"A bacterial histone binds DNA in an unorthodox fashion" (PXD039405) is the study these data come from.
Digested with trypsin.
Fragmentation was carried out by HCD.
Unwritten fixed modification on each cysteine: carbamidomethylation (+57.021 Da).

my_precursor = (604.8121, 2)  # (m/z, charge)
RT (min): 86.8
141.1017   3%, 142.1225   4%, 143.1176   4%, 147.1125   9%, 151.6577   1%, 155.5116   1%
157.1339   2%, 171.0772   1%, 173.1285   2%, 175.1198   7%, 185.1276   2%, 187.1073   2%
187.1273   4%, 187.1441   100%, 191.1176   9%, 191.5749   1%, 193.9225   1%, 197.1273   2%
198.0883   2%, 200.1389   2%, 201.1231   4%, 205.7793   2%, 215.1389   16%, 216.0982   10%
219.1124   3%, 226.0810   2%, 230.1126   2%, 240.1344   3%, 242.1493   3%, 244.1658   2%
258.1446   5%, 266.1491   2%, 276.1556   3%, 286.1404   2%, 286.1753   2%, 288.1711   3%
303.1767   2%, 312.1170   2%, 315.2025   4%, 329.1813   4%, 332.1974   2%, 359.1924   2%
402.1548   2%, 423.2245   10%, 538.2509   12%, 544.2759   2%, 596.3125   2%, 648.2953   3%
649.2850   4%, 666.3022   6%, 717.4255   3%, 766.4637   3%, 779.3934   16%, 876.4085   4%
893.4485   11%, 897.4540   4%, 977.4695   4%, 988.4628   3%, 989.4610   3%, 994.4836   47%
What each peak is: y1 = 147.11; y2 = 276.16; y3 = 423.22; y4 = 538.25; y6 = 779.39; y8 = 994.48; b2 = 215.14; y2-H2O = 258.14; y5-H2O = 648.30; y5-NH3 = 649.29; y7-NH3 = 876.41; b2-H2O = 197.13; a2 = 187.14; internal TN-H2O = 198.09; internal TN = 216.10; internal LQ = 242.15; internal ITN = 329.18
Likeliest peptide: TITNLQDFEK (very high, 99%)
PTMs: none; Monoisotopic mass: 1207.6085 Da; Precursor error: +1.0 ppm; Backbone bonds with an ion: 6 of 9; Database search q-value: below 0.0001; Order not shown by the fragments: T1-I2, T3-N4, L5-Q6